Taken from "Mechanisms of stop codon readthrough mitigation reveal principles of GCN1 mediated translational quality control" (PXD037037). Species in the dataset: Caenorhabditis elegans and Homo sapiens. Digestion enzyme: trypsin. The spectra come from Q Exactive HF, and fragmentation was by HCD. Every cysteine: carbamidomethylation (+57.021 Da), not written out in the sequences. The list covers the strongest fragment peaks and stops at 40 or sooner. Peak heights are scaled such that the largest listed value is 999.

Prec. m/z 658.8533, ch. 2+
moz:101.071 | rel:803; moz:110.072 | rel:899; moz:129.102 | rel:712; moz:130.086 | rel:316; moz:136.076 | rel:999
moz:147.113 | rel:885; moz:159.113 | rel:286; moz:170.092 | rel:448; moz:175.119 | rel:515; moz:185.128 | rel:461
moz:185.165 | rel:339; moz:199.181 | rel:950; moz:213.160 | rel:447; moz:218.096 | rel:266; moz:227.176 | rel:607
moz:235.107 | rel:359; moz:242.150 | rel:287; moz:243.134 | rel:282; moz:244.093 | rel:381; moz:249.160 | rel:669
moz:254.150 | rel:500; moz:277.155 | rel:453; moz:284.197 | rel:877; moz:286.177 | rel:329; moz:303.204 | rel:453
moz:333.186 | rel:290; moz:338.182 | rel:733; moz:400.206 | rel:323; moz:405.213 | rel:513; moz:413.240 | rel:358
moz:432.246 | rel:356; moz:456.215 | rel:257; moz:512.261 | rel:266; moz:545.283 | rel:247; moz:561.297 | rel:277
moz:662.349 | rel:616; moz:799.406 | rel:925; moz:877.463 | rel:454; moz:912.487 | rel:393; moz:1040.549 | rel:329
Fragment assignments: 175.119 is y1; 333.186 is y3; 561.297 is y5; 662.349 is y6; 799.406 is y7; 400.206 is y7(2+); 912.487 is y8; 1040.549 is y9; 277.155 is b2; 405.213 is b3; 512.261 is y9-NH3(2+); 249.160 is a2; 338.182 is internal-HTV; 101.071 is imm Q; 110.072 is imm H; 136.076 is imm Y
Proposed peptide: YLQIHTVESAR
Confidence in the match: very strong, 99%
Lower-ranked matches: none in contention
Formula: C58H93N17O18
Calculated mass: 1315.6884 Da
Mass error: +2.7 ppm
Matched intensity: 45%
Bonds covered: 7 of 10
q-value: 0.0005
From protein: Phospholipase A2 (CELE_F35C11.5, Q20022)
Protein's organism: Caenorhabditis elegans
Residues whose order the peaks leave open: Y1-L2, V7-E8, S9-A10